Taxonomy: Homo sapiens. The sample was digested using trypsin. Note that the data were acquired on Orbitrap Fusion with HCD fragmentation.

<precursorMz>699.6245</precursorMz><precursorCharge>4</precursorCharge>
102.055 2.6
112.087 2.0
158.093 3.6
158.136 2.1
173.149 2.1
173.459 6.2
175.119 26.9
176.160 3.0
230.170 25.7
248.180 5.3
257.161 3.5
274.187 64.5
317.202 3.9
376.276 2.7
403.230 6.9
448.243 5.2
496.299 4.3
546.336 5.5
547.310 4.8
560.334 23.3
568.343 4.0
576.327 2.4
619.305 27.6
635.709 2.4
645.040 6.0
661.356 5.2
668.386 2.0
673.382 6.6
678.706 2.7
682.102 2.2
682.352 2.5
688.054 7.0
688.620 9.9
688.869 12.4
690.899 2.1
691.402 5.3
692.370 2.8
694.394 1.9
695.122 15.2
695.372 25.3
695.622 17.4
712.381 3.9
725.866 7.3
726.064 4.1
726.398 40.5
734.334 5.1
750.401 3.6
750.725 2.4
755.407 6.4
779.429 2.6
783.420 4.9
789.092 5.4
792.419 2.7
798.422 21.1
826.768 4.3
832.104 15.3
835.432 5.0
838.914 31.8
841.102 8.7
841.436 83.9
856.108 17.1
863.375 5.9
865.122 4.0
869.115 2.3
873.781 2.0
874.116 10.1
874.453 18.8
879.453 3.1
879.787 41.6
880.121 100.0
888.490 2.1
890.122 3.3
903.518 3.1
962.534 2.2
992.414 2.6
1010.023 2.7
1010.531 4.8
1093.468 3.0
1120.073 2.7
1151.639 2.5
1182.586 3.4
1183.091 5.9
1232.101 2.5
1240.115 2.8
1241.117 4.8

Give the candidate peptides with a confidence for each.
(+229.16)-SMVNTK(+229.16)PEK(+229.16)TEEDSEEVR - 0.99

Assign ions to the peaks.
841.44: b16+++, 274.19: y2, 726.40: b13+++, 838.91: y12++, 619.31: y5, 175.12: y1, 230.17: tag ion, 695.37: parent-NH3++++, 560.33: b6++, 798.42: b15+++, 874.45: b17+++, 695.62: parent-NH3++++ isotope, 695.12: parent-H2O++++, 725.87: y10++, 688.05: b12+++, 403.23: y3, 673.38: b8++, 755.41: b14+++, 645.04: b11+++, 863.38: y7, 661.36: b4, 448.24: b2, 734.33: y6, 783.42: y16+++, 547.31: b3, 568.34: b9+++, 712.38: y14+++, 317.20: b1, 158.09: y1-NH3, 750.40: y15+++, 257.16: y2-NH3, 1093.47: y9, 992.41: y8, 102.06: immonium E, 112.09: immonium R-NH3

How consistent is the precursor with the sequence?
Using the theoretical m/z of 699.6230, one obtains an error of +2.2 ppm.

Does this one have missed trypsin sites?
The count is 1, after K9.

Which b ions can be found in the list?
b1, b2, b3, b4, b6, b8, b9, b11, b12, b13, b14, b15, b16 and b17.